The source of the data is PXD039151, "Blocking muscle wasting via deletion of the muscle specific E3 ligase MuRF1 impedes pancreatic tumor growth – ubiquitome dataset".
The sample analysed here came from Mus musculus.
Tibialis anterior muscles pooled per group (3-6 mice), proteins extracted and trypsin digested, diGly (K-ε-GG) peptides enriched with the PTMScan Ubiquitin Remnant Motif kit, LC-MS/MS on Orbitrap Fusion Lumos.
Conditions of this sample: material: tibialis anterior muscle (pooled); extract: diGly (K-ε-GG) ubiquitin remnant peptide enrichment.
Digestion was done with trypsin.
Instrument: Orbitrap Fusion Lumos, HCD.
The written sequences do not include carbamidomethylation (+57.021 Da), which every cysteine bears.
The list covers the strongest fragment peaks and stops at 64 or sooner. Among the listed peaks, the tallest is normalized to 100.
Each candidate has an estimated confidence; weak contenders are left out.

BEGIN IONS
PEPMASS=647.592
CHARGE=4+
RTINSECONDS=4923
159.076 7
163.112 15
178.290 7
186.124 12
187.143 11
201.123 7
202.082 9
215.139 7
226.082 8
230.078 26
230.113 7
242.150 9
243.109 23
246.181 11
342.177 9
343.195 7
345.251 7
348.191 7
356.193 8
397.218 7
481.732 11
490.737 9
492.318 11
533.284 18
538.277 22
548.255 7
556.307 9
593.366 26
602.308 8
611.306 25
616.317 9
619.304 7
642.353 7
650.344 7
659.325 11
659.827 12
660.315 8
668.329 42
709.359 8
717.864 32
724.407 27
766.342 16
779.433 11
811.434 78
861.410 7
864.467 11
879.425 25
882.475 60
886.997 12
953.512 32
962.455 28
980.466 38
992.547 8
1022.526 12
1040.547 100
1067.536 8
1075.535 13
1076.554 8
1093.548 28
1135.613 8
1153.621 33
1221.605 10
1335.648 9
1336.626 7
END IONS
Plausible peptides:
1. NDSGKYTLTIQNVLSAASMTFVVK - 0.99
Mods: none
Molecular formula: C114H187N29O37S
Theoretical neutral mass: 2586.3363 Da
Intensity explained: 86%
Cleavages seen: 17 of 23
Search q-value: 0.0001
Protein match: Titin (Ttn, A2ASS6)
Measured neutral mass: 2586.339 Da
Explained peaks:
1040.547 y10
811.434 y7
882.475 y8
668.329 b12^2
980.466 b9
1153.621 y11
717.864 b13^2
953.512 y9
1093.548 b10
962.455 b9-H2O
724.407 y6
593.366 y5
230.078 b2
611.306 b11^2
879.425 b8
243.109 int. QN
538.277 b10-H2O^2
766.342 b7
1075.535 b10-H2O
659.827 b12-NH3^2
186.124 int. GK
1022.526 y10-H2O
481.732 b9-H2O^2
659.325 b12-H2O^2
187.143 int. TL-CO
246.181 y2
492.318 y4
864.467 y8-H2O
1221.605 b11
242.150 int. IQ
1335.648 b12
490.737 b9^2
342.177 int. QNV
202.082 a2
709.359 b13-NH3^2
1135.613 y11-H2O
602.308 b11-H2O^2
356.193 int. IQN
861.410 b8-H2O
215.139 int. TL
159.076 int. SA
397.218 y7-H2O^2
345.251 y3
230.113 int. SAA
201.123 int. LS
343.195 int. TIQ
348.191 int. TFV